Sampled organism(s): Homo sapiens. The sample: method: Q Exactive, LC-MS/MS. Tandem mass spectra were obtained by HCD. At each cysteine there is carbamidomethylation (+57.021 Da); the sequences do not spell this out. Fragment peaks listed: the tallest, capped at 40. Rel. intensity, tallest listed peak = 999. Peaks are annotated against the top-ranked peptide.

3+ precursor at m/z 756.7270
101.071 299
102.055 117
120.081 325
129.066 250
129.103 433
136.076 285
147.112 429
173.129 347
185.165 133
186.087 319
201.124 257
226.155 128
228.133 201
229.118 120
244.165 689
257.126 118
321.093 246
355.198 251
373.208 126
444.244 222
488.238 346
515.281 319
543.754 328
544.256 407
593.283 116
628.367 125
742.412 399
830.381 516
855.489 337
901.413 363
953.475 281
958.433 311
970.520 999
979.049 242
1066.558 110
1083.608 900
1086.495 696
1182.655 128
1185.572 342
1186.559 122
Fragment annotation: 147.112 -> y(1) | 244.165 -> y(2) | 373.208 -> y(3) | 444.244 -> y(4) | 515.281 -> y(5) | 628.367 -> y(6) | 742.412 -> y(7) | 855.489 -> y(8) | 970.520 -> y(9) | 1083.608 -> y(10) | 1182.655 -> y(11) | 129.066 -> b(2) | 830.381 -> b(8) | 901.413 -> b(9) | 958.433 -> b(10) | 1086.495 -> b(11) | 543.754 -> b(11)++ | 1185.572 -> b(12) | 593.283 -> b(12)++ | 129.103 -> y(1)-H2O | 226.155 -> y(2)-H2O | 355.198 -> y(3)-H2O | 953.475 -> y(9)-NH3 | 1066.558 -> y(10)-NH3 | 101.071 -> a(2) | 186.087 -> internal GQ | 201.124 -> internal LD-CO | 228.133 -> internal QV | 229.118 -> internal LD | 257.126 -> internal AGQ | 102.055 -> imm. E | 544.256 -> b(11)++ isotope
Peptide: AGEDGRMIAGQVLDINLAAEPK - very high, 99%
Mods: none | Calculated mass: 2267.1580 Da | Cleavages seen: 15 of 21 | Source protein: Heterogeneous nuclear ribonucleoproteins C1/C2 (HNRNPC, P07910) | Residues: 68-89 | Organism: Homo sapiens | Order not fixed by the main ion series: A1-G2, E3-I8